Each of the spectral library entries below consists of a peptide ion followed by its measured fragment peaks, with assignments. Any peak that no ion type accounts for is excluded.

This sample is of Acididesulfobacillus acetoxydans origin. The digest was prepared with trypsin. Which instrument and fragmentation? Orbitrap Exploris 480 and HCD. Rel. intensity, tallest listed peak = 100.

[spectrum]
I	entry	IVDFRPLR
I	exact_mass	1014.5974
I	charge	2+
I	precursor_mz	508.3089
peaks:
112.087 2 immonium R-NH3
120.081 4 immonium F
175.120 17 y1
185.166 17 a2
213.161 5 b2
271.185 2 y4++
304.179 1 internal-FR
328.189 3 b3
336.206 2 y5-NH3++
344.718 100 y5++
385.260 9 y3
393.721 2 y6-NH3++
402.234 6 y6++
451.767 6 y7++
499.797 4 precursor-NH3++
514.314 2 internal-FRPL
524.336 2 y4-NH3
631.360 4 b5
671.401 6 y5-NH3
688.426 2 y5
786.430 26 y6-NH3
803.453 5 y6
813.502 6 a7
841.500 6 b7
885.500 11 y7-NH3
Probability: 0.99